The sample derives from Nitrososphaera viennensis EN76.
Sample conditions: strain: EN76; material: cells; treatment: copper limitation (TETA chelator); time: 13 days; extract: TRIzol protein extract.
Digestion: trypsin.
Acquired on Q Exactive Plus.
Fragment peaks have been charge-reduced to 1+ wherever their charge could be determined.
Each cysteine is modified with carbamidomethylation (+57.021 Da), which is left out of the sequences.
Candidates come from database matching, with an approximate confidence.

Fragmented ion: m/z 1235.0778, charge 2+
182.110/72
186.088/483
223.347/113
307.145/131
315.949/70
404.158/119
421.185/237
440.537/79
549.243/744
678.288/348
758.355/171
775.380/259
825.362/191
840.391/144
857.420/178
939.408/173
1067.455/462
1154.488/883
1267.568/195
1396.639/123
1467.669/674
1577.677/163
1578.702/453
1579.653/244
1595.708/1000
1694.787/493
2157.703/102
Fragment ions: {"307.145": "y2 +CK", "421.185": "y3 +N", "549.243": "y5 +GA", "678.288": "y6 +E", "825.362": "y7 +F", "939.408": "y8 +N", "1067.455": "y10 +GA", "1154.488": "y11 +S", "1267.568": "y12 +L", "1396.639": "y13 +E", "1467.669": "y14 +A", "1595.708": "y15 +Q", "1694.787": "y16 +V", "186.088": "b2 +AN", "775.380": "b8", "404.158": "y3-NH3", "1577.677": "y15-H2O", "1578.702": "y15-NH3", "758.355": "b8-NH3", "857.420": "b9-NH3"}
Peptide call: ANLSGANFVQAELSGANFEGANCK
Reliability: very high, 99%
Close rivals: none close
Modifications: only the fixed ones; Precursor mass error: +0.8 ppm; Share of listed intensity explained: 90%; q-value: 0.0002; Organism: Nitrososphaera viennensis; Residues whose order the peaks leave open: A1-N2, L3-F8, G15-A16, G20-A21, C23-K24